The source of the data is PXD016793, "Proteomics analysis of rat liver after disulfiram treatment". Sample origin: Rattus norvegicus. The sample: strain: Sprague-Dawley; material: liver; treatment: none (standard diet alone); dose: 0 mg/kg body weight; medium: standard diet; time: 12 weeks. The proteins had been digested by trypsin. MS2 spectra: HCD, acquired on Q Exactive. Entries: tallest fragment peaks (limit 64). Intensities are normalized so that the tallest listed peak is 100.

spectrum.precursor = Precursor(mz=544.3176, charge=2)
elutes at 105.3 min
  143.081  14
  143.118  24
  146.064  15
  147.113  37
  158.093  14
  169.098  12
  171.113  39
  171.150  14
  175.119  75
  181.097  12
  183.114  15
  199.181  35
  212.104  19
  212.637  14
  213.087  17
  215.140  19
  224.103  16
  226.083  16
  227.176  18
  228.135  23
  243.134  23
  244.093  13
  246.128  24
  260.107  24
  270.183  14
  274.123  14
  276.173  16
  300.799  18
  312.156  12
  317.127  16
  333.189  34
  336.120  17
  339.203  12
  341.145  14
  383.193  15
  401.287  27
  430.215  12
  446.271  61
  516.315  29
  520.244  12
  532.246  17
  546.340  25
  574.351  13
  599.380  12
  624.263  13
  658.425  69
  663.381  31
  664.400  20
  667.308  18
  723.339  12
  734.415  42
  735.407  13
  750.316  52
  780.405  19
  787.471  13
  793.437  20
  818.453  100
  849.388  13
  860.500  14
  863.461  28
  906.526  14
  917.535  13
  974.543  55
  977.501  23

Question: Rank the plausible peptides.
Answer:
1. LGVC[+57.0215]LVLSAR (prob. 99%)

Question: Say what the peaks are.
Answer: 143.118 [a2]; 158.093 [y1-NH3]; 171.113 [b2]; 175.119 [y1]; 270.183 [b3]; 317.127 [internal GVC[+57.0215]]; 333.189 [y3]; 430.215 [b4]; 446.271 [y4]; 658.425 [y6]; 818.453 [y7]; 917.535 [y8]; 974.543 [y9]

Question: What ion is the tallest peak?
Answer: m/z 818.453 is labelled y7, which refers to the last 7 residues (CLVLSAR), charge 1+.

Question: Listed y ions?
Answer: y1, y3, y4, y6, y7, y8 and y9.